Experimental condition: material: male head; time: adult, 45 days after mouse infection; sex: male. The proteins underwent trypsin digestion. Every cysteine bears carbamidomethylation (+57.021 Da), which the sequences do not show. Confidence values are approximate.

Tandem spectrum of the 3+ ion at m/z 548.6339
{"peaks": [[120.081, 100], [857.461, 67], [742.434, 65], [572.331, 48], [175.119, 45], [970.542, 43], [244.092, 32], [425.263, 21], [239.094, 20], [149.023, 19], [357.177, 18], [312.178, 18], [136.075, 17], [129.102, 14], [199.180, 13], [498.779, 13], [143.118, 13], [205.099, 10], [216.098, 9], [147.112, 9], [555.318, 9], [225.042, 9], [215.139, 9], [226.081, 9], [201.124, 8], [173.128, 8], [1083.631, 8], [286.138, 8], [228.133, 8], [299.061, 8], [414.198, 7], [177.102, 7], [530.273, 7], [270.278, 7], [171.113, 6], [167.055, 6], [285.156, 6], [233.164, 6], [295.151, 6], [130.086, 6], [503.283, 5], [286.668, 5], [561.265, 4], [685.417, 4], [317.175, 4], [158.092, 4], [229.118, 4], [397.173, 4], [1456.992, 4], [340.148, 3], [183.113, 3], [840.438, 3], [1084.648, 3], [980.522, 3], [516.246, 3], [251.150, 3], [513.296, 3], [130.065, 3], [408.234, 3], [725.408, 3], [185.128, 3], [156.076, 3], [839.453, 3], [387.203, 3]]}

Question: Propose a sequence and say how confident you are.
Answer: FGINEIIDGLFIHR (99%)

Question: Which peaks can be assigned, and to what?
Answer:
- 120.081: immonium F
- 143.118: int GI-CO
- 158.092: y1-NH3
- 171.113: int GI
- 175.119: y1
- 177.102: a2
- 201.124: int ID-CO
- 205.099: b2
- 216.098: int NE-CO
- 226.081: int NE-H2O
- 228.133: int IN
- 229.118: int ID
- 244.092: int NE
- 251.150: int IH
- 285.156: int GIN
- 286.138: int IDG
- 286.668: y4(2+)
- 295.151: y2-NH3
- 312.178: y2
- 357.177: int INE
- 408.234: y3-NH3
- 414.198: int GINE
- 425.263: y3
- 561.265: b5
- 572.331: y4
- 685.417: y5
- 725.408: y6-NH3
- 742.434: y6
- 839.453: y7-H2O
- 840.438: y7-NH3
- 857.461: y7
- 970.542: y8
- 1083.631: y9

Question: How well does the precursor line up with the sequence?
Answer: Against the calculated m/z of 548.6350, the error is -2.0 ppm.

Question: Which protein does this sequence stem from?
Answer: L-2-hydroxyglutarate dehydrogenase, mitochondrial (G4LWL6), residues 346 to 359.